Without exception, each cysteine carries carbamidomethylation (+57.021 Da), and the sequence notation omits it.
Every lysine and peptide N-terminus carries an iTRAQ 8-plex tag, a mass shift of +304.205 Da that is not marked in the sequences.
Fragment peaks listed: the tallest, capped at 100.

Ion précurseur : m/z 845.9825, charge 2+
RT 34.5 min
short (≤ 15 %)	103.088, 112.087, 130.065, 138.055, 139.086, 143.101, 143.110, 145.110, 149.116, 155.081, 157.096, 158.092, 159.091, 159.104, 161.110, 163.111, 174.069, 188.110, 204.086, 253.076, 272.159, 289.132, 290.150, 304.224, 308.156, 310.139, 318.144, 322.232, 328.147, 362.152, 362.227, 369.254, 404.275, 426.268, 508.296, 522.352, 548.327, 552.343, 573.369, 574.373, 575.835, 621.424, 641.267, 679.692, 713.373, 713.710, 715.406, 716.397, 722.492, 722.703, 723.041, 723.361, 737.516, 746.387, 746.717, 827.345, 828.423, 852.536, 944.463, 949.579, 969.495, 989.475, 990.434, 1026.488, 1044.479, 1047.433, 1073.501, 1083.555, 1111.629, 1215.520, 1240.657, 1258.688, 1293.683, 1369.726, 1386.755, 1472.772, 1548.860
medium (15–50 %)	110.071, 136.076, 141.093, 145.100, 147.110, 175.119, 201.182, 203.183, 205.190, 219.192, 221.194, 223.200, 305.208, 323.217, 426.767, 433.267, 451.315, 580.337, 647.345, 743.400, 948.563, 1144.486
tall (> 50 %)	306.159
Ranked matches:
#1 QFYPETVAK: 0.99
Mods: only the fixed ones; Molecular formula: C65[13C]14H123N17[15N]2O21; Calculated mass: 1689.9551 Da; Matched intensity: 18%; Cleavages seen: 8 of 8; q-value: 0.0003; From protein: Putative selenium-binding protein 1 (C7M84_005089, A0A3R7PLZ1); Order not fixed by the main ion series: none
Assignments: b1 = 433.27 | b3 = 743.40 | y1 = 451.32 | b2 = 580.34 | y6 = 948.56 | imm. Y = 136.08 | a3 = 715.41 | y2 = 522.35 | a2 = 552.34 | y7 = 1111.63 | y5 2+ = 426.27 | y8 = 1258.69 | y3 = 621.42 | b8 = 1240.66 | b5 = 969.50

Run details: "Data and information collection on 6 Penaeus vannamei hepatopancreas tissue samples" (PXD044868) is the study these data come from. The sample analysed here came from Penaeus vannamei. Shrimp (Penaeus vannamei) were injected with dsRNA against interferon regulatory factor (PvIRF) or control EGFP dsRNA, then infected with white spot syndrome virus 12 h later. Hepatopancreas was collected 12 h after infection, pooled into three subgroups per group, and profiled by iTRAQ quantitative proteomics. The sample: material: hepatopancreas; treatment: white spot syndrome virus infection; time: 12 h post infection. Cleavage enzyme: trypsin. The mass spectrometer used for acquisition was Q Exactive HF.